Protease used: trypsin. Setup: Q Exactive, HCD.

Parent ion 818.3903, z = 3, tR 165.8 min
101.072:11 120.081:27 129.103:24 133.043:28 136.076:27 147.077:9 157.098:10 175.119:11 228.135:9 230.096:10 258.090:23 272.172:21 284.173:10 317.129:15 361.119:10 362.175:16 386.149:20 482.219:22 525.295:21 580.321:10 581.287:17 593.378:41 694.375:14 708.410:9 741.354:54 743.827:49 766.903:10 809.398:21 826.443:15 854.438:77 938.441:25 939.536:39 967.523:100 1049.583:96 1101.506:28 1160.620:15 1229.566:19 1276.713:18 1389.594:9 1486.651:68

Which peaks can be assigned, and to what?
175.119 y(1), 482.219 y(3), 581.287 y(4), 694.375 y(5), 809.398 y(6), 938.441 y(7), 1101.506 y(8), 1229.566 y(9), 1389.594 y(10), 1486.651 y(11), 743.827 y(11)++, 741.354 b(7), 854.438 b(8), 967.523 b(9), 362.175 b(7)-H2O++, 826.443 a(8), 230.096 internal-PC(cam)-CO, 258.090 internal-PC(cam), 386.149 internal-PC(cam)Q, 101.072 immonium Q, 120.081 immonium F, 133.043 immonium C(cam), 136.076 immonium Y

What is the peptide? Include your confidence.
REEPGTALLPC(cam)QYEDLVC(cam)FR 99%

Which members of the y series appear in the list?
y1, y3, y4, y5, y6, y7, y8, y9, y10 and y11.

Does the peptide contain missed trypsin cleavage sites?
Yes, 1: after R1.